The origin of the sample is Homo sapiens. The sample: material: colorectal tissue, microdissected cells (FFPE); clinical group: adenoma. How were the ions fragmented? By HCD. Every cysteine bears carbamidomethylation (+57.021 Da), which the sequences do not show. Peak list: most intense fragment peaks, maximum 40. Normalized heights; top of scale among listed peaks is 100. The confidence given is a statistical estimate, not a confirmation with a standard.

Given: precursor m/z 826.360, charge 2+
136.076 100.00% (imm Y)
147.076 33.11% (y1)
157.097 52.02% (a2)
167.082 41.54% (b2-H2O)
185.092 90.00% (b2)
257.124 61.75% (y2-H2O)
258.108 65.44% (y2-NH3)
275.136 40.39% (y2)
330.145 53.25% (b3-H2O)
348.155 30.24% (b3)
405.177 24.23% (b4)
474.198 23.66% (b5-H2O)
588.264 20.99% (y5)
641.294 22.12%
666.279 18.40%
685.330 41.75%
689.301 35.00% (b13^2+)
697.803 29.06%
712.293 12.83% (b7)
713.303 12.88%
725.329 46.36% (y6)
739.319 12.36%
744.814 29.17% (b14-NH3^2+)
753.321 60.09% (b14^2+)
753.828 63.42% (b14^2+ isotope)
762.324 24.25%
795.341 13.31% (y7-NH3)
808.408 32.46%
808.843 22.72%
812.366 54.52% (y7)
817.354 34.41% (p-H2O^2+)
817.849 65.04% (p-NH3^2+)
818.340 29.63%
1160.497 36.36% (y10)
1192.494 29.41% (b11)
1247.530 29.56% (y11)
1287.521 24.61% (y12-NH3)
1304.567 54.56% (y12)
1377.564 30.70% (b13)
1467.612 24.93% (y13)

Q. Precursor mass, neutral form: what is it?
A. 1650.705 Da. Working: subtract the proton mass 1.00728 from the m/z, then multiply by 2.

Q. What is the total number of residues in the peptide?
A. It has 15 residues.

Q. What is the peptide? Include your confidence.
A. PSYGSGYQSHQGQQQ
Reliability: near certain, 99%

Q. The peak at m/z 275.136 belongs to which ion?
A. m/z 275.136 is y2: the last 2 residues (QQ), charge 1+.

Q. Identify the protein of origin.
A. Interleukin enhancer-binding factor 3 (ILF3, Q12906), residues 743 to 757.